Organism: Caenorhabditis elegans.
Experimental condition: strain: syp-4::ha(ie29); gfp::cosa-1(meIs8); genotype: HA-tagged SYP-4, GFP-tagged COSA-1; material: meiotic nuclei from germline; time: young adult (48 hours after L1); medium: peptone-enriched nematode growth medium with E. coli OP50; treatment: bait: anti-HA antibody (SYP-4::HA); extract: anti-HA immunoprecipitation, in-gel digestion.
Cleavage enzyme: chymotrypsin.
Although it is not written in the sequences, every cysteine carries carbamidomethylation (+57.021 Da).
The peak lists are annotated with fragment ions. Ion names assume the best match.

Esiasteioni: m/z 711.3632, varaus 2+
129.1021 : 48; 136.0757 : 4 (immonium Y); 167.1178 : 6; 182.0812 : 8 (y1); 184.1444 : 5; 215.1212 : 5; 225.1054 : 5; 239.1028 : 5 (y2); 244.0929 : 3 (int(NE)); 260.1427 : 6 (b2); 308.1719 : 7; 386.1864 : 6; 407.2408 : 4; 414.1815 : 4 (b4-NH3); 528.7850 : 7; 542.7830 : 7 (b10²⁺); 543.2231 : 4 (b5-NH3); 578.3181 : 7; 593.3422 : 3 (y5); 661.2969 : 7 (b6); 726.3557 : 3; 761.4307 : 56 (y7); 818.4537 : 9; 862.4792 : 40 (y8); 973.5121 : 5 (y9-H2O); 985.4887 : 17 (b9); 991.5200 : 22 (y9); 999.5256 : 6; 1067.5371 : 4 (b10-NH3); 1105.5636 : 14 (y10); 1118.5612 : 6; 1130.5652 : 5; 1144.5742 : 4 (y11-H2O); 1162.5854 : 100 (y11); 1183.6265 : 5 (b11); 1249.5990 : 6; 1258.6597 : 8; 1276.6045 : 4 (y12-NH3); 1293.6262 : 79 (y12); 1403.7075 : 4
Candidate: KMGNETPARVVGY (99%)
PTMs: none
Chemical formula: C61H100N18O19S
Error: -1.0 ppm
Matched intensity: 73%
Bonds covered: 11 of 12
Neutral mass: 1420.712 Da